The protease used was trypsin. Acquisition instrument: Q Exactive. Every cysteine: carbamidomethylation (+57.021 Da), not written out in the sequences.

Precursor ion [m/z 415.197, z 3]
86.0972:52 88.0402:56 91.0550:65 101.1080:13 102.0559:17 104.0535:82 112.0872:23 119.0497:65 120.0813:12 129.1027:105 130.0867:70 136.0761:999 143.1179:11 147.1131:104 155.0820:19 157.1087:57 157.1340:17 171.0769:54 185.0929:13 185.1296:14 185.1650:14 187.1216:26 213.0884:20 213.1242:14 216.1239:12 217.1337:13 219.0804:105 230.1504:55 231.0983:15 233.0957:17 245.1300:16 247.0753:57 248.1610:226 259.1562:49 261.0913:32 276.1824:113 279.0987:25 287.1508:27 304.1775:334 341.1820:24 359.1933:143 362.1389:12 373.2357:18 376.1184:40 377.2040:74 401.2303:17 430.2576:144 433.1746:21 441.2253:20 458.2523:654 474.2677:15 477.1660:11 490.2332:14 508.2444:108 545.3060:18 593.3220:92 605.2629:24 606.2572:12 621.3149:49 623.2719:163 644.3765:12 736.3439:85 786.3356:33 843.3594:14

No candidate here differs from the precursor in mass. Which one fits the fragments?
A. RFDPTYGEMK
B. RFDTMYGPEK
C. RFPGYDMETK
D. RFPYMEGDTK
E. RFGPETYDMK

C
Series b and y, matched ions: 2 for A, 2 for B, 12 for C, 5 for D and 4 for E.

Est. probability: 0.99
Matched peaks: 147.1131 is y1, 248.1610 is y2, 377.2040 is y3, 508.2444 is y4, 623.2719 is y5, 786.3356 is y6, 843.3594 is y7, 304.1775 is b2, 401.2303 is b3, 458.2523 is b4, 621.3149 is b5, 736.3439 is b6, 129.1027 is y1-H2O, 130.0867 is y1-NH3, 230.1504 is y2-H2O, 359.1933 is y3-H2O, 490.2332 is y4-H2O, 605.2629 is y5-H2O, 287.1508 is b2-NH3, 441.2253 is b4-NH3, 276.1824 is a2, 373.2357 is a3, 430.2576 is a4, 593.3220 is a5, 155.0820 is internal PG, 213.0884 is internal ET-H2O, 217.1337 is internal FP-CO, 219.0804 is internal DM-CO, 231.0983 is internal ET, 233.0957 is internal ME-CO, 245.1300 is internal FP, 247.0753 is internal DM, 261.0913 is internal ME, 279.0987 is internal YD, 362.1389 is internal MET, 376.1184 is internal DME, 433.1746 is internal PGYD, 477.1660 is internal DMET, 88.0402 is imm D, 101.1080 is imm K, 102.0559 is imm E, 104.0535 is imm M, 112.0872 is imm R-NH3, 120.0813 is imm F, 136.0761 is imm Y